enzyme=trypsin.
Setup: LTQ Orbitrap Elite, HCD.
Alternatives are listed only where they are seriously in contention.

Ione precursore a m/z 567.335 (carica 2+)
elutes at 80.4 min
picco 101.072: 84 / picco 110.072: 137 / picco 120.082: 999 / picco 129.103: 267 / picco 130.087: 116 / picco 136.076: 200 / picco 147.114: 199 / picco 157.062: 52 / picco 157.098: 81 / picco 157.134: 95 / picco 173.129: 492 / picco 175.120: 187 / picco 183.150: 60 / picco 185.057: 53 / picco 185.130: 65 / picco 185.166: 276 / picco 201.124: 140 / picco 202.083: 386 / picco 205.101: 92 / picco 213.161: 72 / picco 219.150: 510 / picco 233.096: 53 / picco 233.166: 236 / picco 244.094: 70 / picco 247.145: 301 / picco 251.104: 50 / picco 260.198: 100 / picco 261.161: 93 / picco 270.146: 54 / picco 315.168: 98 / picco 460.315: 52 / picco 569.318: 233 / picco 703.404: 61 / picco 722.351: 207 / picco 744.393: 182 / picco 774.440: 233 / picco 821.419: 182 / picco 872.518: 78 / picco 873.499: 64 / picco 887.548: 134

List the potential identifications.
1. VFIAQDSLIK: 99%

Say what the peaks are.
147.114 -> y1+, 260.198 -> y2+, 460.315 -> y4+, 703.404 -> y6+, 774.440 -> y7+, 247.145 -> b2+, 129.103 -> y1-H2O+, 130.087 -> y1-NH3+, 219.150 -> a2+, 101.072 -> imm(Q), 120.082 -> imm(F)